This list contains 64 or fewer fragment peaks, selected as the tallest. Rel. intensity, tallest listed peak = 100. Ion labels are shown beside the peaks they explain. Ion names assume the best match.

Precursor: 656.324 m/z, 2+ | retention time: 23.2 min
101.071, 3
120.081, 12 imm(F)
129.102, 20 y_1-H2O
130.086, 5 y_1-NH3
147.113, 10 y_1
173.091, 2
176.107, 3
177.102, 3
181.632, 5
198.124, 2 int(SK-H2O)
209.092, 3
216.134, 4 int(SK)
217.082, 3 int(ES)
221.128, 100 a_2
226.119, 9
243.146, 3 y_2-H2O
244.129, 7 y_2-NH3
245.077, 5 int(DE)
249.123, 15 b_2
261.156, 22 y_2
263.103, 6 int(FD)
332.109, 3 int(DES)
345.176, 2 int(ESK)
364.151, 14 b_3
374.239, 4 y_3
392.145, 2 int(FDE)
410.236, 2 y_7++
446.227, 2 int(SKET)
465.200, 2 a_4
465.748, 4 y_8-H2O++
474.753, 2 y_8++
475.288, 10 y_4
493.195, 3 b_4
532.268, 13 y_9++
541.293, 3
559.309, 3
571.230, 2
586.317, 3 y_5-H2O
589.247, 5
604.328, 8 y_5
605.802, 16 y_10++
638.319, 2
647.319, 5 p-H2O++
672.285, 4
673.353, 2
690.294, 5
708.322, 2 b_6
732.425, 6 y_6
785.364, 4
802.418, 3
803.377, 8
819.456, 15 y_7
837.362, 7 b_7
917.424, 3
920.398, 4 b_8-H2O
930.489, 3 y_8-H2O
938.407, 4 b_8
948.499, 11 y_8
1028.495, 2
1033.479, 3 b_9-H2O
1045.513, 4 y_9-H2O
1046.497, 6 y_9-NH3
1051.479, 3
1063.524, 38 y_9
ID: TFDESKETINK
Match confidence: confident, 99%
Formula: C56H90N14O22 | Monoisotopic mass: 1310.6354 Da | Explained intensity: 85% | Backbone bonds with an ion: 10 of 10 | Order not fixed by the main ion series: none

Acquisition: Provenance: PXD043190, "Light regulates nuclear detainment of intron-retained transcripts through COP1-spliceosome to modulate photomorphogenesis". In terms of species, the sample is from Arabidopsis thaliana. Recorded for this sample: genotype: DCS1 overexpression (YFP tag); treatment: immunoprecipitation bait DCS1 (YFP tag). The protease here was trypsin. Measured on Orbitrap Fusion (HCD).